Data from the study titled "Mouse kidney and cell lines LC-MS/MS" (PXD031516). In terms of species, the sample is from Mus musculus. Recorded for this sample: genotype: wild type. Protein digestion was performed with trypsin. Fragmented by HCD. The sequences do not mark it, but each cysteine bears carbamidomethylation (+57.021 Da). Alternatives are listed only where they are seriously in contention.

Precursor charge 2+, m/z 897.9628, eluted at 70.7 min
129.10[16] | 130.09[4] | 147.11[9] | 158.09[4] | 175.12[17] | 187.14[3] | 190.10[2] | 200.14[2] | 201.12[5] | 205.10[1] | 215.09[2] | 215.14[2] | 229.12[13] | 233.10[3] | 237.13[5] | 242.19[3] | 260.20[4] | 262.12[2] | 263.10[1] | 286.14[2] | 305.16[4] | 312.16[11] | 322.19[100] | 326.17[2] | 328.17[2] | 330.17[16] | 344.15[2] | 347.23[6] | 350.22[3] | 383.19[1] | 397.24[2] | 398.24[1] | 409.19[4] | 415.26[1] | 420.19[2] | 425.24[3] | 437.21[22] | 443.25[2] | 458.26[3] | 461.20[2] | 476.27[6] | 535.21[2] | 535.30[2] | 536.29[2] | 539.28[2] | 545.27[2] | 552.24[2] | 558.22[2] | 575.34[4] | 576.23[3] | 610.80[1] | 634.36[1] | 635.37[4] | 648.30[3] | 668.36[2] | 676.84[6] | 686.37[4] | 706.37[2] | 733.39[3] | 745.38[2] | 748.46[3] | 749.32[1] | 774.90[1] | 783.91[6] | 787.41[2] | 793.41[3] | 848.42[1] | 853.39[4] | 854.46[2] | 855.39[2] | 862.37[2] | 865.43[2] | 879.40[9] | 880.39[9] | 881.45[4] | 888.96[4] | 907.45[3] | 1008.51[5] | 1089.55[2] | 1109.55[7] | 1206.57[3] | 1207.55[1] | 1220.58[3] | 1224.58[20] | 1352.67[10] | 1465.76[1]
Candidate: VETLKDTTNSMVESIK (99%)
Monoisotopic mass: 1793.9081 Da
Bond coverage: 15 of 15
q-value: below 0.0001
Organism: Mus musculus
Precursor neutral mass: 1793.911 Da
Residues whose order the peaks leave open: none
Identified fragments: 147.11 (y1); 260.20 (y2); 347.23 (y3); 476.27 (y4); 575.34 (y5); 706.37 (y6); 793.41 (y7); 907.45 (y8); 1008.51 (y9); 1109.55 (y10); 1224.58 (y11); 1352.67 (y12); 676.84 (y12++); 1465.76 (y13); 733.39 (y13++); 783.91 (y14++); 848.42 (y15++); 229.12 (b2); 330.17 (b3); 443.25 (b4); 686.37 (b6); 787.41 (b7); 1089.55 (b10); 545.27 (b10++); 1220.58 (b11); 610.80 (b11++); 129.10 (y1-H2O); 130.09 (y1-NH3); 242.19 (y2-H2O); 458.26 (y4-H2O); 1206.57 (y11-H2O); 1207.55 (y11-NH3); 774.90 (y14-H2O++); 312.16 (b3-H2O); 425.24 (b4-H2O); 668.36 (b6-H2O); 201.12 (a2); 415.26 (a4); 888.96 (parent-H2O++)